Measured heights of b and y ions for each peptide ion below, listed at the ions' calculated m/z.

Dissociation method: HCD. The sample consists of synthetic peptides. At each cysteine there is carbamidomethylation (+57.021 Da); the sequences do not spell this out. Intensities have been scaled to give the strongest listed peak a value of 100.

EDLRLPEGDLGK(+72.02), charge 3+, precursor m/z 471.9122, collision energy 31
110.071	49	y1++
245.077	26	b2
362.703	13	b6++
394.195	90	y7++
455.735	14	b8++
514.262	13	b4
528.788	50	y9++
585.330	76	y10++
627.346	10	b5
642.843	42	y11++
690.330	100	y6
724.399	1	b6
787.383	86	y7
853.441	22	b7
900.467	14	y8
910.463	1	b8

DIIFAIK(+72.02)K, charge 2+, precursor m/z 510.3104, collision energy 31
147.113	10	y1
229.118	88	b2
266.179	1	y4++
339.713	3	y5++
342.202	18	b3
347.229	60	y2
396.255	5	y6++
437.258	1	b7++
452.797	1	y7++
460.313	27	y3
489.271	2	b4
531.350	60	y4
560.308	2	b5
678.419	100	y5
791.503	55	y6
873.508	1	b7
904.587	1	y7

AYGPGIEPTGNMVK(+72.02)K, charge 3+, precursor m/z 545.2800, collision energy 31
147.113	100	y1
223.652	1	y3++
235.108	58	b2
292.129	26	b3
347.229	77	y2
446.203	28	b5
446.297	62	y3
473.755	33	y8++
538.276	13	y9++
559.287	23	b6
577.338	36	y4
671.855	11	y12++
688.330	23	b7
691.381	8	y5
700.366	20	y13++
748.402	44	y6
785.383	9	b8
849.450	40	y7
946.503	84	y8
1075.545	1	y9

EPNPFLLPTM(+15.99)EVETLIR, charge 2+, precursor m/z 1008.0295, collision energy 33
175.119	19	y1
227.103	8	b2
288.203	5	y2
585.267	30	b5
698.351	9	b6
1317.708	100	y11
1430.792	29	y12

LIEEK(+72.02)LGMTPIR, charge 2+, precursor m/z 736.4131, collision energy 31
175.119	20	y1
227.175	46	b2
288.203	2	y2
356.218	11	b3
385.256	34	y3
485.261	8	b4
486.303	28	y4
494.286	5	y8++
544.289	3	b9++
617.344	10	y5
623.329	1	y10++
649.357	1	b11++
674.365	100	y6
679.871	1	y11++
685.377	12	b5
787.449	65	y7
798.461	2	b6
855.482	1	b7
986.523	1	b8
987.566	26	y8
1116.608	25	y9
1245.651	48	y10
1297.707	1	b11
1358.735	1	y11

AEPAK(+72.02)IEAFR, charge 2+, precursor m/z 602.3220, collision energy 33
175.119	19	y1
201.087	19	b2
298.140	6	b3
322.187	6	y2
369.177	2	b4
393.224	18	y3
418.237	6	y6++
453.756	2	y7++
502.282	100	y8++
522.267	38	y4
569.293	6	b5
635.351	60	y5
682.377	3	b6
835.467	60	y6
906.504	60	y7
1003.557	89	y8

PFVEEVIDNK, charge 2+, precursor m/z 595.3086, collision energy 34
147.113	30	y1
245.128	100	b2
261.156	50	y2
344.197	23	b3
376.183	33	y3
473.239	13	b4
473.248	13	y8++
489.267	20	y4
588.335	12	y5
602.282	14	b5
701.350	17	b6
717.378	20	y6
846.420	46	y7
945.489	63	y8
1092.557	28	y9

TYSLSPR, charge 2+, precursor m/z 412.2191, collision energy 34
175.119	20	y1
265.118	7	b2
272.172	8	y2
352.150	1	b3
359.204	13	y3
472.288	13	y4
559.320	100	y5
722.383	6	y6

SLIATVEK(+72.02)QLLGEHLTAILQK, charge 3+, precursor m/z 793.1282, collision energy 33
147.113	22	y1
201.123	100	b2
275.171	18	y2
314.207	52	b3
385.245	10	b4
388.255	28	y3
501.340	7	y4
555.319	13	y10++
572.377	10	y5
611.861	6	y11++
668.403	7	y12++
673.424	17	y6
732.433	10	y13++
786.508	10	y7
832.491	22	y14++
897.012	31	y15++
903.504	12	b16++
923.567	18	y8
946.546	30	y16++
997.070	24	y17++
1032.589	22	y18++
1052.610	9	y9
1109.631	62	y10
1222.715	45	y11
1335.799	22	y12
1463.858	14	y13
1663.974	7	y14

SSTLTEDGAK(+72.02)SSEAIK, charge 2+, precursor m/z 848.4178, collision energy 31
147.113	52	y1
175.071	6	b2
260.197	16	y2
276.119	46	b3
331.234	19	y3
460.277	6	y4
490.251	15	b5
547.309	100	y5
575.267	3	b11++
603.796	1	y11++
619.293	1	b6
634.341	53	y6
654.320	3	y12++
710.862	2	y13++
734.320	5	b7
761.386	4	y14++
791.342	2	b8
834.457	37	y7
862.379	1	b9
905.494	11	y8
962.515	55	y9
1062.495	1	b10
1077.542	71	y10
1149.527	1	b11
1206.585	58	y11
1307.633	75	y12
1420.717	8	y13
1521.764	1	y14
1549.723	1	b15